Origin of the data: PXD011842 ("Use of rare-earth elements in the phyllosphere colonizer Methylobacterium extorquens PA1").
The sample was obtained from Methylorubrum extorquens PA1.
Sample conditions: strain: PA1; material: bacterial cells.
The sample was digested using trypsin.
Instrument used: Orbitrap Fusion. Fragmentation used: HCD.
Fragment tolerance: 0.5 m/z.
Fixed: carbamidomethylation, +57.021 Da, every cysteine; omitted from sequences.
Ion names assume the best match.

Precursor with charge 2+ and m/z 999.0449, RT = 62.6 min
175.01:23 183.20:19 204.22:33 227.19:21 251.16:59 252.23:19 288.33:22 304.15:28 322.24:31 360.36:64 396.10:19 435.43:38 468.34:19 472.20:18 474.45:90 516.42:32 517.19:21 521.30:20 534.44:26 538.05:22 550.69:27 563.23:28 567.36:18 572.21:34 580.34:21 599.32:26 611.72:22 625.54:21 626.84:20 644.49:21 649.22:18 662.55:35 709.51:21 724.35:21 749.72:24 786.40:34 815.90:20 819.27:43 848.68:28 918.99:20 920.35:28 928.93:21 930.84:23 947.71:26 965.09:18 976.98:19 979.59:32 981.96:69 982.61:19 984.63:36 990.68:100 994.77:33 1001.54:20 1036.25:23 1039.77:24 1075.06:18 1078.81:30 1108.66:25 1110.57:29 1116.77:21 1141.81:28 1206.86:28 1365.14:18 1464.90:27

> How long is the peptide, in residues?
The peptide is 20 residues long.

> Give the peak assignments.
y2	204.22
b2	251.16
b3-H2O	304.15
b3	322.24
y4	360.36
b4	435.43
y6	516.42
b5	534.44
b6-H2O	644.49
b6	662.55
b8	848.68
y19++	930.84
y13	1206.86
b14-NH3	1464.90

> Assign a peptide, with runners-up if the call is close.
HLALVQEGGTALQYGVGVGK
Confidence: 99%
Alternative assignments: none in contention

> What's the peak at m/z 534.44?
m/z: 534.44 | Ion: b5 | Description: the first 5 residues (HLALV), charge 1+